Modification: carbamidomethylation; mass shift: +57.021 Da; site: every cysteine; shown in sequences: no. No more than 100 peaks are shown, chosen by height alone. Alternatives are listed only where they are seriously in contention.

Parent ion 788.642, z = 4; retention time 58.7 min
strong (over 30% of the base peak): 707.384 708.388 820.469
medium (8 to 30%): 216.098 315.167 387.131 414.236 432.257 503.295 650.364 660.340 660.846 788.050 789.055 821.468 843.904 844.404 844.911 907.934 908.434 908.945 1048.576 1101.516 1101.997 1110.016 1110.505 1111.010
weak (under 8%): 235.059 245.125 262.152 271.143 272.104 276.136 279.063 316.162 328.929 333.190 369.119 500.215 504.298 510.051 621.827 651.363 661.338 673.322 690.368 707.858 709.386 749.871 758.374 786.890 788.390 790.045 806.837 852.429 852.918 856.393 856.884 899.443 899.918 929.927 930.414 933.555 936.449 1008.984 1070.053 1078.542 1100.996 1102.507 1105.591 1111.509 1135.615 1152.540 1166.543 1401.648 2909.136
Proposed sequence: SQVVKEGYTIHGNTGDQW[Oxidation]SDLLGFAVASR
P(correct): 90%
Formula: C138H211N39O46
Backbone bonds with an ion: 17 of 28
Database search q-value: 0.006
Peak assignments: 216.098: b2+ | 245.125: y2-NH3+ | 262.152: y2+ | 276.136: internal-GFA | 315.167: b3+ | 316.162: y3-NH3+ | 333.190: y3+ | 414.236: b4+ | 432.257: y4+ | 503.295: y5+ | 504.298: y5+ isotope | 621.827: b11++ | 650.364: y6+ | 651.363: y6+ isotope | 660.340: y12-H2O++ | 660.846: y12-H2O++ isotope | 707.384: y7+ | 708.388: y7+ isotope | 709.386: y7+ 2nd isotope | 820.469: y8+ | 821.468: y8+ isotope | 843.904: b16++ | 844.404: b16++ isotope | 844.911: b16++ 2nd isotope | 907.934: b17++ | 908.434: b17++ isotope | 933.555: y9+ | 1008.984: b18++ | 1048.576: y10+ | 1100.996: b20-H2O++ | 1105.591: b10+ | 1110.016: b20++ | 1135.615: y11+ | 1166.543: b21++

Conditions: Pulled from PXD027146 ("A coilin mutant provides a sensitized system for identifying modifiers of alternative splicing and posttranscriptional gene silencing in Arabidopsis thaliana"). Species: Arabidopsis thaliana. Sample details: strain: Col-0; material: seedlings; time: 2 weeks old. enzyme=trypsin. Which instrument and fragmentation? Q Exactive and HCD.